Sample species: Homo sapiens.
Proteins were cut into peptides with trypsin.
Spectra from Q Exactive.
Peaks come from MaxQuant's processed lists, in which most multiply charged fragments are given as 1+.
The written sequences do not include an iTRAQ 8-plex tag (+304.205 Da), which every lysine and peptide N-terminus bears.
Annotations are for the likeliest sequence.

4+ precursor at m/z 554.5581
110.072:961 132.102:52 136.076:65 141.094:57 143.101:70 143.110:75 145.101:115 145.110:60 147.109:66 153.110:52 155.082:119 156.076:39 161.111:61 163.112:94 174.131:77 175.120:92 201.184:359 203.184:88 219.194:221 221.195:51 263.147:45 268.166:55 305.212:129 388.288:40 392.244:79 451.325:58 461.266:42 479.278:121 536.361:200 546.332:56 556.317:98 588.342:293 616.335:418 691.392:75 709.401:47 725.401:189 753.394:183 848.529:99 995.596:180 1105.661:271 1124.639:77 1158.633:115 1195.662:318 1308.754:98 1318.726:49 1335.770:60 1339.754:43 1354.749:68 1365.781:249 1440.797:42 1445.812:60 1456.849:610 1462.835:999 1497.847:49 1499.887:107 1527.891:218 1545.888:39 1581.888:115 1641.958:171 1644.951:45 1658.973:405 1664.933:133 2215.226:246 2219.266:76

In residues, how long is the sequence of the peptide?
The peptide has 15 residues.

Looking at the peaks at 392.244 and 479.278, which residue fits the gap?
The distance between the peaks is 87.034, which fits the residue mass of serine (S), 87.032.

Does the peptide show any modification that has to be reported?
No, none.

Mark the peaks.
y11 = 1462.835; imm(H) = 110.072; b3 = 616.335; y8 = 1195.662; a3 = 588.342; y10 = 1365.781; precursor = 2215.226; a4 = 725.401; b4 = 753.394; y6 = 995.596; whole tag = 305.212; b2 = 479.278; int. PG = 155.082; y12-18 = 1581.888; y5 = 848.529; y9 = 1308.754; b1 = 392.244; y7 = 1124.639; y11-17 = 1445.812; int. PGI = 268.166; b2-18 = 461.266

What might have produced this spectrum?
SSHHPGIAEFPSRGK (confidence 99%)

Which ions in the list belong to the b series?
b1, b2, b3 and b4.